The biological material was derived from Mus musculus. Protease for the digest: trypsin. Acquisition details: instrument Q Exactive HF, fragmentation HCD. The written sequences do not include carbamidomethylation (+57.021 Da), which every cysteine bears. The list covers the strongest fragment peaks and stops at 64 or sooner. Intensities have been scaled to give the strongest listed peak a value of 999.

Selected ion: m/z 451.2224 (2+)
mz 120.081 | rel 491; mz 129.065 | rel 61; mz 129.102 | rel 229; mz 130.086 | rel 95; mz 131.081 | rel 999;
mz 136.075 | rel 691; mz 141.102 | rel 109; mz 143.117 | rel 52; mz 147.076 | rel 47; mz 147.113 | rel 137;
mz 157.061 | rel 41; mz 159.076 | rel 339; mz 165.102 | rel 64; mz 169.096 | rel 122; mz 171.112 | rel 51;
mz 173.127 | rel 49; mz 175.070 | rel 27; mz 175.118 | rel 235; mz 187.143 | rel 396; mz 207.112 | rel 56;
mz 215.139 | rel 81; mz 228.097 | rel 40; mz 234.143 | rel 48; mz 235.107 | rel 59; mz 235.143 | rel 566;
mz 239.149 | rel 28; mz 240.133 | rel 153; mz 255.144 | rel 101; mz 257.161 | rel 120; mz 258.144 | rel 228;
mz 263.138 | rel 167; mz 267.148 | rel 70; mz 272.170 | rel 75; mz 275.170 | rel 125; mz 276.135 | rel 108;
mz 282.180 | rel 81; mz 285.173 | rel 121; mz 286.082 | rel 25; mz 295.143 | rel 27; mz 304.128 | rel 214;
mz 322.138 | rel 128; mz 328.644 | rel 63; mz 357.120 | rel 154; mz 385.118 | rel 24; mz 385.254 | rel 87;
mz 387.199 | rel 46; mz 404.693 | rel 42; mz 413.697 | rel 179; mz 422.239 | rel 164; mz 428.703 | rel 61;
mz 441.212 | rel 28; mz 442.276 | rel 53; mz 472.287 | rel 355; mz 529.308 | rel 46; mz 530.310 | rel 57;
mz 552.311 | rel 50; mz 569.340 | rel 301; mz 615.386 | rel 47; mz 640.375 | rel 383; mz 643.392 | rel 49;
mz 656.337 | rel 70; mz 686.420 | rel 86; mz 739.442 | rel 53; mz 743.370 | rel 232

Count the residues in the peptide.
Residues: 8.

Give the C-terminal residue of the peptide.
Lysine, symbol K.

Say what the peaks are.
y1 +K 147.113 | y2 +Q 275.170 | y3 +F 422.239 | y5 +SF 656.337 | y6 +S 743.370 | b2 +SA 159.076 | y1-H2O 129.102 | y1-NH3 130.086 | y2-H2O 257.161 | y2-NH3 258.144 | b3-H2O 228.097 | a2 131.081 | internal SSF-H2O 304.128 | internal SSF 322.138 | Imm-F 120.081

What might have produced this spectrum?
SASSFFQK (prob. 98%)

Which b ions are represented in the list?
b2.